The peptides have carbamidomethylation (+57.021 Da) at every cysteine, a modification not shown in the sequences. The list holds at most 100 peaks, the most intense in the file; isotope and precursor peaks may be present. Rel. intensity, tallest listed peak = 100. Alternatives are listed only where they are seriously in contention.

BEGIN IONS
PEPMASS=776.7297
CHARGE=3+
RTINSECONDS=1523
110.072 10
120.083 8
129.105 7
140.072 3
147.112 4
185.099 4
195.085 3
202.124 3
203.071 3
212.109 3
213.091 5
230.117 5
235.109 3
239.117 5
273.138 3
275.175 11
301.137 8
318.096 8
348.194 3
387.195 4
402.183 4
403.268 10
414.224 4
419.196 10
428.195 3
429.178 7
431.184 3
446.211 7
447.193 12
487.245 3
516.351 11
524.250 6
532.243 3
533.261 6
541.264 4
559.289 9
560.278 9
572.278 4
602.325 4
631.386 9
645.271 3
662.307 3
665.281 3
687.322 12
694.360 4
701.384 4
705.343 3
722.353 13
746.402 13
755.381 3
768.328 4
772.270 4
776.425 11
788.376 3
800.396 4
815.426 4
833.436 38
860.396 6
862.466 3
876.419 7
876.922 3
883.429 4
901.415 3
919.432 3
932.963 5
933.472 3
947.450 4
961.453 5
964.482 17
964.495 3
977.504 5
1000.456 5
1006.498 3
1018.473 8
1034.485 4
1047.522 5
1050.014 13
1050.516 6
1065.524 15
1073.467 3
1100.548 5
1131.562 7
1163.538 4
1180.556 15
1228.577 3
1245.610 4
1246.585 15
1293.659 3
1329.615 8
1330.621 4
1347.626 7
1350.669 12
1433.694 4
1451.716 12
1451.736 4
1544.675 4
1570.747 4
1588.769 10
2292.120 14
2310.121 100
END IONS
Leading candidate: QTSFLYHTGLDTMSDDLKGAK (firm)
PTMs: none
Monoisotopic mass: 2327.1104 Da
Precursor mass error: +24.4 ppm
Cleavages seen: 19 of 20
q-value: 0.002
Source protein: DUF4835 family protein (Fjoh_3466, A5FE93)
Position in protein: 205-225
Protein's organism: Flavobacterium johnsoniae
Precursor neutral mass: 2327.167 Da
Residues whose order the peaks leave open: G19-A20
Identified fragments: 110.072 H immonium, 120.083 F immonium, 129.105 y1-H2O, 147.112 y1, 202.124 a2, 203.071 int(SD), 212.109 b2-H2O, 213.091 b2-NH3, 230.117 b2, 235.109 int(SF), 239.117 int(HT), 275.175 y3, 318.096 int(SDD), 348.194 int(SFL), 387.195 int(TGLD), 402.183 int(YHT), 403.268 y4, 431.184 int(SDDL), 446.211 b4-H2O, 447.193 b4-NH3, 516.351 y5, 524.250 y10-H2O++, 533.261 y10++, 559.289 b5-H2O, 560.278 b5-NH3, 631.386 y6, 722.353 b6-H2O, 746.402 y7, 815.426 y8-H2O, 833.436 y8, 860.396 b7-NH3, 876.419 y16++, 876.922 y16++ M+1, 932.963 y17++, 933.472 y17++ M+1, 947.450 y9-NH3, 961.453 b8-NH3, 964.482 y9, 1006.498 y18++, 1018.473 b9-NH3, 1047.522 y10-H2O, 1050.014 y19++, 1050.516 y19++ M+1, 1065.524 y10, 1100.548 y20++, 1131.562 b10-NH3, 1163.538 y11-NH3, 1180.556 y11, 1245.610 b11-H2O, 1246.585 b11-NH3, 1293.659 y12, 1347.626 b12-NH3, 1350.669 y13, 1433.694 y14-H2O, 1451.716 y14, 1570.747 y15-H2O, 1588.769 y15

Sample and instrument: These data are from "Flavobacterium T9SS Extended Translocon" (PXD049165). The sample under study is from Flavobacterium johnsoniae UW101. Conditions of this sample: strain: UW101. The peptides result from digestion with trypsin. The measurements were made on TripleTOF 5600.